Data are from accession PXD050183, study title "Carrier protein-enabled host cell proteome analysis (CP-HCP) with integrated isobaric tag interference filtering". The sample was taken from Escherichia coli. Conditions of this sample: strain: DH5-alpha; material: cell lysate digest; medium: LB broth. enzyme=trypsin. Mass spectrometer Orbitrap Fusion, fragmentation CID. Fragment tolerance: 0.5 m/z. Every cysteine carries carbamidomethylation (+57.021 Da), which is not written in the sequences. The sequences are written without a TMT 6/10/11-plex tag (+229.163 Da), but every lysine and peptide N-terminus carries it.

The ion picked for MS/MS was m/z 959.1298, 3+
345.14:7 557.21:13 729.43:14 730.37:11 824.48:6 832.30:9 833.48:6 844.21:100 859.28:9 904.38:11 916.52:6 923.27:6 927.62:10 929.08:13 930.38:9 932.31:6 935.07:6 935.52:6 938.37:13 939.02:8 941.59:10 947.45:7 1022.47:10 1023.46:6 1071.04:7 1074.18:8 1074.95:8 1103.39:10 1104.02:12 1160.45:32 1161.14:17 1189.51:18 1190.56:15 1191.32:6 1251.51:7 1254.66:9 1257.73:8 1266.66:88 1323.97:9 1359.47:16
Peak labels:
- 844.21: y15++
- 1160.45: y21++
- 1189.51: b9
- 729.43: y7
- 938.37: y9-NH3
- 557.21: b3
- 904.38: b6
- 1022.47: y19++
- 1103.39: y20++
- 930.38: y17++
- 1074.18: b17++
- 345.14: b1
Rank 1: DPDIYAIGDCASCPRPEGGFVPPR (90%)
Mods: only the fixed ones
Error: +1.5 ppm
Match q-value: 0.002
Source protein: Type II NADH:quinone oxidoreductase (ndh, P00393)
Location: 307-330
Precursor neutral mass: 2874.368 Da
Order not fixed by the main ion series: P2-D3, G8-D9, C10-E17, G18-R24